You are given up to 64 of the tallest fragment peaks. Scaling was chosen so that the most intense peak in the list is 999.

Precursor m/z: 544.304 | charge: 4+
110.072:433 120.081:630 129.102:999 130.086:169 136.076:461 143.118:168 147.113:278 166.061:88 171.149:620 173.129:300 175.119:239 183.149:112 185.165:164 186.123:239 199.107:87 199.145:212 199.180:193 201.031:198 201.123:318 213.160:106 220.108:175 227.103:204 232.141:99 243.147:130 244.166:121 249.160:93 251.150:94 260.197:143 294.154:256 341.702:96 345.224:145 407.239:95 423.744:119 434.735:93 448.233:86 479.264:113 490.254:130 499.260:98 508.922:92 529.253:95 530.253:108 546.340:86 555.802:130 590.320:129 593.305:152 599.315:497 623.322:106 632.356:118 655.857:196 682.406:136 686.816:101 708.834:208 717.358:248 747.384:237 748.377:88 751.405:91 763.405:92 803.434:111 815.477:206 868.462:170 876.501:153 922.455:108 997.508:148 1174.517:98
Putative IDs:
  [Carbamidomethyl]-VHITDKLISLEGEHSIIGR (confidence 0.55)
  VH[Carbamidomethyl]ITDKLISLEGEHSIIGR (confidence 0.15)
  another sequence or form (confidence 0.30)
Measured neutral mass: 2173.187 Da
Annotation for the first candidate:
110.072 433 immonium H
120.081 630 n/a
129.102 999 a1
130.086 169 n/a
136.076 461 n/a
143.118 168 n/a
147.113 278 n/a
166.061 88 n/a
171.149 620 n/a
173.129 300 n/a
175.119 239 y1
183.149 112 n/a
185.165 164 n/a
186.123 239 n/a
199.107 87 n/a
199.145 212 n/a
199.180 193 n/a
201.031 198 n/a
201.123 318 n/a
213.160 106 n/a
220.108 175 n/a
227.103 204 n/a
232.141 99 y2
243.147 130 n/a
244.166 121 n/a
249.160 93 n/a
251.150 94 n/a
260.197 143 n/a
294.154 256 b2
341.702 96 y6++
345.224 145 y3
407.239 95 b3
423.744 119 b7-H2O++
434.735 93 y8++
448.233 86 n/a
479.264 113 n/a
490.254 130 y9-H2O++
499.260 98 y9++
508.922 92 n/a
529.253 95 n/a
530.253 108 n/a
546.340 86 n/a
555.802 130 y10++
590.320 129 n/a
593.305 152 n/a
599.315 497 y11++
623.322 106 b5
632.356 118 n/a
655.857 196 y12++
682.406 136 y6
686.816 101 n/a
708.834 208 n/a
717.358 248 n/a
747.384 237 n/a
748.377 88 n/a
751.405 91 b6
763.405 92 n/a
803.434 111 n/a
815.477 206 n/a
868.462 170 y8
876.501 153 n/a
922.455 108 n/a
997.508 148 y9
1174.517 98 n/a

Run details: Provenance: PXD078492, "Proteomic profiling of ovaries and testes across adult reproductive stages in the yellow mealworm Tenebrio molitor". Sampled organism(s): Tenebrio molitor. The sample: material: ovary; time: 1 days post-eclosion. Enzyme: trypsin. The instrument in this experiment was Q Exactive HF; ions were fragmented by HCD.